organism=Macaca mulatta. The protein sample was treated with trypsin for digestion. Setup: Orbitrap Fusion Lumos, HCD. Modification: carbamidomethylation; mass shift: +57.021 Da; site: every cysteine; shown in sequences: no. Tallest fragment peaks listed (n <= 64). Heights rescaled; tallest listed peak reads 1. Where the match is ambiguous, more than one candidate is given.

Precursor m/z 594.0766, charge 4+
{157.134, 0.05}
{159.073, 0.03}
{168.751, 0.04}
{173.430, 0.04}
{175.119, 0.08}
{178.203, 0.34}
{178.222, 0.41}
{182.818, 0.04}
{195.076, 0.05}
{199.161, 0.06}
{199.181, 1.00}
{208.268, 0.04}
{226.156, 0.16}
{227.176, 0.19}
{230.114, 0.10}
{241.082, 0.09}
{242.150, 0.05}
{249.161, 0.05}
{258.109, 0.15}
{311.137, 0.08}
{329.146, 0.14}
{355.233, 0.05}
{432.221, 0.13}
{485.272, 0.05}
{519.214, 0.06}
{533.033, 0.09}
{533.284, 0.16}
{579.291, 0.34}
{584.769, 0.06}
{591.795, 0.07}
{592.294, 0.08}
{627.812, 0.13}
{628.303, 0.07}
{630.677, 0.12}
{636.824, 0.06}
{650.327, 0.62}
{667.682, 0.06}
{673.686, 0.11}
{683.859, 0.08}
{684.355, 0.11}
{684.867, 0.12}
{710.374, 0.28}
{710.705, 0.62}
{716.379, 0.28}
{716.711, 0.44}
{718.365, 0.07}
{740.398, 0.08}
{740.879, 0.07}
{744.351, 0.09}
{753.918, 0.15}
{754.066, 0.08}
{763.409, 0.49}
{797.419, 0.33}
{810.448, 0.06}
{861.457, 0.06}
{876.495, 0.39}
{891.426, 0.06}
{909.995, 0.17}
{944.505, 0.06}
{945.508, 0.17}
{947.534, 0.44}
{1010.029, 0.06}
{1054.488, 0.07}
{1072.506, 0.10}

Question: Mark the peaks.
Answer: a2 at 199.18; y5 at 650.33; y6 at 763.41; y18 3+ isotope at 716.71; y8 at 947.53; y7 at 876.50; y4 at 579.29; y13 2+ at 797.42; y18 3+ at 716.38; b2 at 227.18; y16 2+ at 945.51; y15 2+ at 910.00; internal-PK at 226.16; internal-QE at 258.11; internal-QEA at 329.15; y3 at 432.22; y16 3+ at 630.68; y17 3+ at 673.69; internal-QE-CO at 230.11; y1 at 175.12; b13-H2O 2+ at 740.40; y19 3+ at 754.07; internal-QEA-H2O at 311.14; b13-NH3 2+ at 740.88; y17 2+ at 1010.03; y14 2+ at 861.46; internal-IQ at 242.15; b3 at 355.23

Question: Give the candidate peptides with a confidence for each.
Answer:
- LIQEAPKPEYEKALLAFQER - firm